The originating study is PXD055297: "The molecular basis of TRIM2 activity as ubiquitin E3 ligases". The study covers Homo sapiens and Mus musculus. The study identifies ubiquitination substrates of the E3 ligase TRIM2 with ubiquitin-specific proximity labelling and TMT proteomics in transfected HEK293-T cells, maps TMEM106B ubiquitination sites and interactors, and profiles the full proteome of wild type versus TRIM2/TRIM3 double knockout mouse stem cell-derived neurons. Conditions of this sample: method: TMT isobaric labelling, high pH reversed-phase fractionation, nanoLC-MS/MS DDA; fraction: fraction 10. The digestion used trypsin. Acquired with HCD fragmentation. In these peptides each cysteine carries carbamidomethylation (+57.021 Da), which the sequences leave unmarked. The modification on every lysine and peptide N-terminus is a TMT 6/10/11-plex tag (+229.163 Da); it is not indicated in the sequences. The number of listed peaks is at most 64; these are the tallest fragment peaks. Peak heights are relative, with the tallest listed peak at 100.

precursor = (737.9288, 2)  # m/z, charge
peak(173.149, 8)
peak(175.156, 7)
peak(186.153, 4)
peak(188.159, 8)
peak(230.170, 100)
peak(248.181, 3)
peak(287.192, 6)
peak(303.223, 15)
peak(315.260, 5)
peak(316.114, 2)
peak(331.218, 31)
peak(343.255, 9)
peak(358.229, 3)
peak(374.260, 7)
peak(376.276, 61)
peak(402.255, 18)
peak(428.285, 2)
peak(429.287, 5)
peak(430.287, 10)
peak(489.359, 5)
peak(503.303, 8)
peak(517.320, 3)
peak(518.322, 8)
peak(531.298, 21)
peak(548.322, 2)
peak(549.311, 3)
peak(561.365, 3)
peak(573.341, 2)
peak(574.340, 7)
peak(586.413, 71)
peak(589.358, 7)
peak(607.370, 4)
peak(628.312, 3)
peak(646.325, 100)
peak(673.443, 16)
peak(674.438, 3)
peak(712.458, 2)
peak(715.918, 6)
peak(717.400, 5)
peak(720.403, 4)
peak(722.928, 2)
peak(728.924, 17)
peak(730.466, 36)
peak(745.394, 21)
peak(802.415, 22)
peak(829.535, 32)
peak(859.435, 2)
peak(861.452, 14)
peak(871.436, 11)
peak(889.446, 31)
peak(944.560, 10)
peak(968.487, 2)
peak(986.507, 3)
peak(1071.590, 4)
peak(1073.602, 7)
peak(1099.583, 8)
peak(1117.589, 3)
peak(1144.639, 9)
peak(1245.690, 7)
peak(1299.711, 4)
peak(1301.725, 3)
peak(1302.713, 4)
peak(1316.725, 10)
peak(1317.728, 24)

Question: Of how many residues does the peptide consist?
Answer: Number of residues: 10.

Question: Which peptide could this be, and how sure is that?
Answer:
  TAEDVGSPLK - 0.99

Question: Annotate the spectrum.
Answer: [(230.17, "cleaved tag"), (303.22, "a1"), (316.11, "int. AED"), (331.22, "b1"), (374.26, "a2"), (376.28, "y1"), (402.26, "b2"), (489.36, "y2"), (503.30, "a3"), (531.30, "b3"), (586.41, "y3"), (628.31, "b4-H2O"), (646.33, "b4"), (673.44, "y4"), (712.46, "y5-H2O"), (717.40, "a5"), (728.92, "parent-H2O 2+"), (730.47, "y5"), (745.39, "b5"), (802.42, "b6"), (829.54, "y6"), (861.45, "a7"), (871.44, "b7-H2O"), (889.45, "b7"), (944.56, "y7"), (968.49, "b8-H2O"), (986.51, "b8"), (1071.59, "a9"), (1073.60, "y8"), (1099.58, "b9"), (1144.64, "y9")]

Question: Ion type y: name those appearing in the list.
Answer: y1, y2, y3, y4, y5, y6, y7, y8 and y9.

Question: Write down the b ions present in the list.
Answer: b1, b2, b3, b4, b5, b6, b7, b8 and b9.